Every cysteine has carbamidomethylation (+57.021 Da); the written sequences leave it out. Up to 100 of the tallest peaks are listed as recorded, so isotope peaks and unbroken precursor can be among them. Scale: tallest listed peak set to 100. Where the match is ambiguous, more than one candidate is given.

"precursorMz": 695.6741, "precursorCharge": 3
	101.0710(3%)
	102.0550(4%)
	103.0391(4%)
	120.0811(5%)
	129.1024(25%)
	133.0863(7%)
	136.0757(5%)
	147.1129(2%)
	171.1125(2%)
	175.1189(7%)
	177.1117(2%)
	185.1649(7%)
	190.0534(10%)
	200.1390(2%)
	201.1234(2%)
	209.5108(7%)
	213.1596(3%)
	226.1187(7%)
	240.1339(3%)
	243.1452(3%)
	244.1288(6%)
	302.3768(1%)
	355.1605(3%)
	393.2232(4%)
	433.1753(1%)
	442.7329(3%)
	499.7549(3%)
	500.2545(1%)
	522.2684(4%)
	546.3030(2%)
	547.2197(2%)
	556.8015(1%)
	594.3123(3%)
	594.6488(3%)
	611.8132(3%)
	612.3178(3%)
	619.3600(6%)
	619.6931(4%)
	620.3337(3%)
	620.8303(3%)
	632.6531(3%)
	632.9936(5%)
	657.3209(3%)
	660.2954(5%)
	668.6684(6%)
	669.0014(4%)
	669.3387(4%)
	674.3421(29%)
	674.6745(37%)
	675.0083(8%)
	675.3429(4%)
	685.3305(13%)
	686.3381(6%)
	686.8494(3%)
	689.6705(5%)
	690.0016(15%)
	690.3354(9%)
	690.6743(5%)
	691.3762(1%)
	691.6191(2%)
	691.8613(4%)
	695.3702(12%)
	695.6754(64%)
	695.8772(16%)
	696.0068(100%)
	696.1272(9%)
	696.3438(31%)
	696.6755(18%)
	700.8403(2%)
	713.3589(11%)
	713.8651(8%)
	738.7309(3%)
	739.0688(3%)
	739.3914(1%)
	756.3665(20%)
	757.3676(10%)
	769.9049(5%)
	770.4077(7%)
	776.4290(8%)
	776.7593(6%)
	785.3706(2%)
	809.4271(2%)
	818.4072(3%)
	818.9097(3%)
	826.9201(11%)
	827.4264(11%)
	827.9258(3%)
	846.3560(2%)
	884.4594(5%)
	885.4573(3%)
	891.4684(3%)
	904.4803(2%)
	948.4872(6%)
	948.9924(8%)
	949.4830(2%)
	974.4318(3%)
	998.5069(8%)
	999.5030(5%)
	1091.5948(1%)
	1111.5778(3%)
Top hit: (ac)-M(ox)DKNIGEQLNKAYEAFR, firm
Chemical formula: C90H141N25O30S | Mass error: +0.4 ppm | Intensity explained: 75% | Protein match: TRAF family member-associated NF-kappa-B activator (TANK, Q92844) | Species: Homo sapiens
Ion assignments:
mz,ion
101.0710,imm. Q
102.0550,imm. E
120.0811,imm. F
136.0757,imm. Y
171.1125,int. IG
175.1189,y1
190.0534,b1
200.1390,int. KA
243.1452,int. KN
244.1288,int. DK
393.2232,y3
433.1753,b3
442.7329,y7++
499.7549,y8++
500.2545,y8++ isotope
522.2684,y4
547.2197,b4
594.3123,y15+++
594.6488,y15+++ isotope
611.8132,y10-NH3++
612.3178,y10-NH3++ isotope
620.3337,y10++
620.8303,y10++ isotope
660.2954,b5
674.3421,prec-CH4SO+++
674.6745,prec-CH4SO+++ isotope
675.0083,prec-CH4SO+++ 2nd isotope
675.3429,prec-CH4SO+++ 3rd isotope
685.3305,y5
686.3381,y5 isotope
689.6705,prec-H2O+++
690.0016,prec-NH3+++
690.3354,prec-NH3+++ isotope
690.6743,prec-NH3+++ 2nd isotope
695.6754,prec+++
696.0068,prec+++ isotope
696.3438,prec+++ 2nd isotope
696.6755,prec+++ 3rd isotope
700.8403,b12++
713.3589,y12++
713.8651,y12++ isotope
756.3665,y6
757.3676,y6 isotope
769.9049,y13++
770.4077,y13++ isotope
818.4072,y14-NH3++
818.9097,y14-NH3++ isotope
826.9201,y14++
827.4264,y14++ isotope
827.9258,y14++ 2nd isotope
846.3560,b7
884.4594,y7
885.4573,y7 isotope
948.4872,y16++
948.9924,y16++ isotope
974.4318,b8
998.5069,y8
999.5030,y8 isotope
1111.5778,y9

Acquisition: Sample organism: Homo sapiens. Conditions of this sample: material: cultured breast cancer cells; fraction: 01. Digested with trypsin. Fragmentation by HCD.